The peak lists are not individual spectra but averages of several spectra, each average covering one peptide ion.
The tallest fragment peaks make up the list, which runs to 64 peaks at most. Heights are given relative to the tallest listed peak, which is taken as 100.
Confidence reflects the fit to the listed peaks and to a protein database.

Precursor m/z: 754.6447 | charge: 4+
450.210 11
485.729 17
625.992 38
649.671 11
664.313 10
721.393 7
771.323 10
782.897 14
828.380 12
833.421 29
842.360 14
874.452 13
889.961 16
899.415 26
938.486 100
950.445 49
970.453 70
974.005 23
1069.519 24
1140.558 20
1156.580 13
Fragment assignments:
- y(7), 664.313
- y(9) +PI, 874.452
- y(12) +PNA, 1156.580
- y(16)^2, 782.897
- y(18)^2 +LT, 889.961
- y(19)^2 +P, 938.486
- y(19)^3, 625.992
- y(20)^2 +A, 974.005
- y(20)^3, 649.671
- b(8), 828.380
- b(9) +A, 899.415
- b(9)^2, 450.210
- b(10) +A, 970.453
- b(10)^2, 485.729
- b(11) +V, 1069.519
- b(12) +A, 1140.558
Peptide call: KPPEMTSGAAVAPLTTIGHPNAPIGQSTSGK 90%
PTMs: none
Monoisotopic mass: 3014.5495 Da
Bond coverage: 10 of 30
Order not shown by the fragments: K1-G8, L14-T15, T16-H19, P20-A22, P23-I24, G25-K31

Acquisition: Species: Zea mays. Fragmentation was carried out by CID.